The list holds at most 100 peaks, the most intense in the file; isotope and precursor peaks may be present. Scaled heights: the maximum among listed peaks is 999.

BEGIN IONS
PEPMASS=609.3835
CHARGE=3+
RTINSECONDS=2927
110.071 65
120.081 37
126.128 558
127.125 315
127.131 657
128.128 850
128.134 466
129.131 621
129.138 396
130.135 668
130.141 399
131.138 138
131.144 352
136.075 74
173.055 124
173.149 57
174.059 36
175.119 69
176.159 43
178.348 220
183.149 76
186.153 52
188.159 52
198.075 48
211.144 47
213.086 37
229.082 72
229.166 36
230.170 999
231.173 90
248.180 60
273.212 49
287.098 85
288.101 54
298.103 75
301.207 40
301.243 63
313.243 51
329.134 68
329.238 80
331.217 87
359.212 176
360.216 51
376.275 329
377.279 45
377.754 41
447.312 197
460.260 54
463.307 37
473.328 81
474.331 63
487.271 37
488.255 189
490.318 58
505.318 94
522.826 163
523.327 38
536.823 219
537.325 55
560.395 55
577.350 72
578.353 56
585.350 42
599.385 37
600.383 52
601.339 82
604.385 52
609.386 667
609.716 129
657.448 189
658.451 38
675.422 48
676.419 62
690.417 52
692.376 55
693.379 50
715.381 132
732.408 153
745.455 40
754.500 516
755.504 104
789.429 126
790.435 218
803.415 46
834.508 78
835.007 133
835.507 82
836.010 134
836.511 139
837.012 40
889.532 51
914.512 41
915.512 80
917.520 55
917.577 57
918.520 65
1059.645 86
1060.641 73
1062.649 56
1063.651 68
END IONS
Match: [TMT6plex]-EEINK[TMT6plex]PPIAK[TMT6plex]
ID confidence: near certain
Mods: a TMT 6/10/11-plex tag on the N-terminus, a TMT 6/10/11-plex tag on K5 and a TMT 6/10/11-plex tag on K10 | Molecular formula: C75[13C]12H147N16[15N]3O22 | Mass error: +0.3 ppm | Matched intensity: 68% | Backbone bonds with an ion: 9 of 9 | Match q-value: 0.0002 | Observed mass: 1825.129 Da | Residues the ladder does not order: none
Annotation:
ion	m/z
tag ion	230.170
tag reporter	128.128
tag reporter	130.135
parent(3+)	609.386
tag reporter	127.131
tag reporter	129.131
tag reporter	126.128
y5	754.500
tag reporter	128.134
tag reporter	130.141
tag reporter	129.138
tag reporter	131.144
y1	376.275
tag reporter	127.125
b5(2+)	536.823
y2	447.312
b2	488.255
y4	657.448
b1	359.212
tag reporter	131.138
b4	715.381
parent(3+) M+1	609.716
y5 M+1	755.504
tag ion M+1	231.173
a1	331.217
b3	601.339
y3	560.395
b5(2+) M+1	537.325
a2	460.260
b8(2+)	690.417
b1 M+1	360.216
y1 M+1	377.279
b6(2+)	585.350
y5(2+)	377.754
y4 M+1	658.451

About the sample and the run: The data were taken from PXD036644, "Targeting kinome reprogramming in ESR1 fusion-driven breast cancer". Species in the dataset: Homo sapiens and Mus musculus. Sample conditions: material: patient-derived xenograft tumor; clinical group: ER-positive breast cancer; fraction: 04. The digesting enzyme was trypsin. Instrument: LTQ Orbitrap (fragmentation by HCD).